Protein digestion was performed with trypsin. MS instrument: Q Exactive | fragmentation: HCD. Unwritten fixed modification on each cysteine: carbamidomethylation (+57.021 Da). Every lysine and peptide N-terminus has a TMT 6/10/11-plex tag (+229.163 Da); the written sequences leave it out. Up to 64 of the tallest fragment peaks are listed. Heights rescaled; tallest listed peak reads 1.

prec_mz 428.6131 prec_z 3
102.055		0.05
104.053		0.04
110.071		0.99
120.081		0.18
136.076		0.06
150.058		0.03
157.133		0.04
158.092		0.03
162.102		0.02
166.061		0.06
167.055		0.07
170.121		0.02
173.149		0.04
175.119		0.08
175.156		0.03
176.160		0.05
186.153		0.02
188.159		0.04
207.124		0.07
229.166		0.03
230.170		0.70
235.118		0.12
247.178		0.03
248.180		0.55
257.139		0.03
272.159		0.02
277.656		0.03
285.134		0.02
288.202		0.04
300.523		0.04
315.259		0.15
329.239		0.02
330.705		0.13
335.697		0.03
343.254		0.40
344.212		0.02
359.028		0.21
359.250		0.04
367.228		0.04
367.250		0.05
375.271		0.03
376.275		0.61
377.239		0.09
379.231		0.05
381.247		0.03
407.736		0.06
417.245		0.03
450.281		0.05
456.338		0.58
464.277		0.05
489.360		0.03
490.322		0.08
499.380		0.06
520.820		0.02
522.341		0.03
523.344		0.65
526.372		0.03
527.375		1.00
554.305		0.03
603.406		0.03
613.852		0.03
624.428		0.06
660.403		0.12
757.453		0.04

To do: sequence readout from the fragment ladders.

The neutral mass of the precursor (m/z 428.6131, 3+) is 1282.817 Da.

The y ladder begins at 19.018 (water plus a proton) and is read from the C-terminus:
y1 376.275: +357.257 = K(+229.16)
y2 523.344: +147.069 = F
y3 660.403: +137.059 = H
y4 757.453: +97.050 = P
Step from the final y ion to the whole peptide (MH+): 526.37 = a gap of unknown composition

Stepping through the b ions from the N-terminus, beginning from a proton (1.007):
b1 343.254: +342.247 = L/I with the terminal +229.16
b2 456.338: +113.084 = L/I
b3 527.375: +71.037 = A
b4 624.428: +97.053 = P
The whole peptide (MH+ - H2O) lies 641.39 above the last b ion, matching a gap of unknown composition

Matched to LLAPHFK, 1282.817 Da calc. The steps do not tell L from I, so the letters chosen there are not shown by the ladders.

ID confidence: 99%
Peak annotations: imm H at 110.071 | imm F at 120.081 | internal PH-CO at 207.124 | whole tag at 230.170 | internal PH at 235.118 | internal HF-CO at 257.139 | internal HF at 285.134 | a1 at 315.259 | y3 2+ at 330.705 | b1 at 343.254 | y1-NH3 at 359.250 | y1 at 376.275 | y4 2+ at 379.231 | b5 2+ at 381.247 | b2 at 456.338 | a3 at 499.380 | y2 at 523.344 | b3 at 527.375 | b4 at 624.428 | y3 at 660.403 | y4 at 757.453